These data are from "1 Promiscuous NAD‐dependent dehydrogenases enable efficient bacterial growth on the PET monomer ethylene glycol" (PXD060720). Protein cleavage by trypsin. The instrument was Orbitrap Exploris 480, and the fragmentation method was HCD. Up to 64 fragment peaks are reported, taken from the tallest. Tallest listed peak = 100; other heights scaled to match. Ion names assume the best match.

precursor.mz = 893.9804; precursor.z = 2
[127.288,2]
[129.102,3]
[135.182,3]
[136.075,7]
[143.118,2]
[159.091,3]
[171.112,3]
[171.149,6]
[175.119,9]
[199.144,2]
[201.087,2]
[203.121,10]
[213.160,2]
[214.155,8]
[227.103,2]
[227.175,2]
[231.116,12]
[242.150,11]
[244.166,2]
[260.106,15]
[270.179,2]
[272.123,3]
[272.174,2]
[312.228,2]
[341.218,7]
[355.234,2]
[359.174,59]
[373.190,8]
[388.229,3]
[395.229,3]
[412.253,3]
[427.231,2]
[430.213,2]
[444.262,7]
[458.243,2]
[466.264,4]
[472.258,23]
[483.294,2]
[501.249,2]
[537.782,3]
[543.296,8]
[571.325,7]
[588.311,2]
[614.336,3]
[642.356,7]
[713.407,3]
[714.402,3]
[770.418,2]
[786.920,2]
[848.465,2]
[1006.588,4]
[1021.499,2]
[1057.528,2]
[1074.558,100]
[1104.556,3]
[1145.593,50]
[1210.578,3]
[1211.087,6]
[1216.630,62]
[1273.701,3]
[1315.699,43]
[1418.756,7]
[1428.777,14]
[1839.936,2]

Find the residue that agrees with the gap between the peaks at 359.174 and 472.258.
Subtraction gives 113.084, which matches the residue mass of leucine or isoleucine (L/I) (113.084).

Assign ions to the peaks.
y1 +R (175.119), y3 +VN (388.229), y5 +AE (588.311), y7 +FL (848.465), y9 +PE (1074.558), y9++ (537.782), y10 +A (1145.593), y11 +A (1216.630), y12 +V (1315.699), y13 +I (1428.777), b2 +VM (231.116), b3 +Q (359.174), b4 +I (472.258), b5 +V (571.325), b6 +A (642.356), b7 +A (713.407), y9-NH3 (1057.528), y14-NH3++ (770.418), a2 (203.121), a4 (444.262), internal VA-CO (143.118), internal VA (171.112), internal AE (201.087), internal IV (213.160), internal QI-CO (214.155), internal PE (227.103), internal QI (242.150), internal MQ (260.106), internal QIV (341.218), internal IVAA (355.234), internal MQI (373.190), internal QIVA (412.253)

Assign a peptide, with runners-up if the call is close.
VMQIVAAPEFLAEVNR
Probability: 99%
Competing matches: none found

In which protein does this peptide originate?
Acetylornithine aminotransferase (argD, A1B3N9), residues 286 to 301.

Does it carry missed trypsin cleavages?
No.

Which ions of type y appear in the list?
y1, y3, y5, y7, y9, y10, y11, y12 and y13.

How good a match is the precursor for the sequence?
Taking 893.9796 as the calculated m/z, the error equals +0.8 ppm.